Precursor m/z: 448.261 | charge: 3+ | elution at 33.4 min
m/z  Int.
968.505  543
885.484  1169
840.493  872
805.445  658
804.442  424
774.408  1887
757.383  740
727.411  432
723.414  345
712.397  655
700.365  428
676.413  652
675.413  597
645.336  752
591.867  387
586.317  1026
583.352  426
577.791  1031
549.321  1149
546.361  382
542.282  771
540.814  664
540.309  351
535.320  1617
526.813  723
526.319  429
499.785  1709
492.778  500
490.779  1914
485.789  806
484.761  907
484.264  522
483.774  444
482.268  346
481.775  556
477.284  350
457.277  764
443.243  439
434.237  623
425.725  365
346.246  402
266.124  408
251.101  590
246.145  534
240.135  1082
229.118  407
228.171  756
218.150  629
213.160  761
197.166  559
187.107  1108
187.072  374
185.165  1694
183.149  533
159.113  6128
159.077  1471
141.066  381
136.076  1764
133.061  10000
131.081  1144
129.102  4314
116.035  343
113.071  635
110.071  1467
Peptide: GTVKAENGKLVIN - 99%
Mods: none; Chemical formula: C58H103N17O19; Monoisotopic mass: 1341.7616 Da; Cleavages seen: 9 of 12; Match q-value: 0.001; Protein match: Glyceraldehyde-3-phosphate dehydrogenase (GAPDH, P04406); Species: Homo sapiens
Labelled peaks: y1-NH3 at 116.035, a2 at 131.081, y1 at 133.061, b2-H2O at 141.066, b2 at 159.077, y2-NH3 at 229.118, b3-H2O at 240.135, y2 at 246.145, b9-H2O++ at 434.237, b9++ at 443.243, b5 at 457.277, b10-H2O++ at 490.779, b10++ at 499.785, b11-H2O++ at 540.309, b11++ at 549.321, b6 at 586.317, b7 at 700.365, b8 at 757.383, b9 at 885.484

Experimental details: The study covers Escherichia coli and Homo sapiens. Sample details: strain: A549; material: cells. No enzymatic digestion preceded the measurement of these peptides. Fragmentation was carried out by HCD, with Orbitrap Exploris 480 as the instrument.